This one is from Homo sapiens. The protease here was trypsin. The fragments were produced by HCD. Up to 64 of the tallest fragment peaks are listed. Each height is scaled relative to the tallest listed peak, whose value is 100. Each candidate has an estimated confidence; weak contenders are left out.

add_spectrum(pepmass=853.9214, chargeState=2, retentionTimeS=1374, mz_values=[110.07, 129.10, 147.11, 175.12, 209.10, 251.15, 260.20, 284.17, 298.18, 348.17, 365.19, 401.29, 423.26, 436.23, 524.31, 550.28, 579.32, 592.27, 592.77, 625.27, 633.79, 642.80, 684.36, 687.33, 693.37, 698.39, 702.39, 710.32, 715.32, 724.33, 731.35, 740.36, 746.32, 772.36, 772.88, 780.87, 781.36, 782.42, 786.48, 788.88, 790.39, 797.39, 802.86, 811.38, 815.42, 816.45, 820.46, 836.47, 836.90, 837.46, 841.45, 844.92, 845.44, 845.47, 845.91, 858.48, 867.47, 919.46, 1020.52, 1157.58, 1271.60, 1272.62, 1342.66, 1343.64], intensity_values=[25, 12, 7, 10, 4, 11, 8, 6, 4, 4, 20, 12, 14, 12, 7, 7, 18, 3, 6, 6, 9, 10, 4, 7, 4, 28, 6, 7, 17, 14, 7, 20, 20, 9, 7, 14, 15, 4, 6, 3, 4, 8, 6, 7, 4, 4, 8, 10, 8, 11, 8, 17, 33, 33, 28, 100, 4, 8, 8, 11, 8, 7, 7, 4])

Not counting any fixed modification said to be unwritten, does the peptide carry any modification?
No, none to report.

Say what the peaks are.
imm. H	110.07
y13++	740.36
b3	365.19
precursor-H2O++	844.92
b13-H2O++	715.32
b13++	724.33
b14++	780.87
y3	423.26
b4	436.23
y1-H2O	129.10
y10	1157.58
b12++	642.80
b12-H2O++	633.79
b14-NH3++	772.36
y8	919.46
y14++	797.39
y2	260.20
y9	1020.52
b6	687.33
b5	550.28
y1	147.11
y13-H2O++	731.35
y12	1342.66
y4	524.31
b3-NH3	348.17
y14-NH3++	788.88
b11++	592.27

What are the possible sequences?
INHANHTGSNHTYLK (confidence 0.99)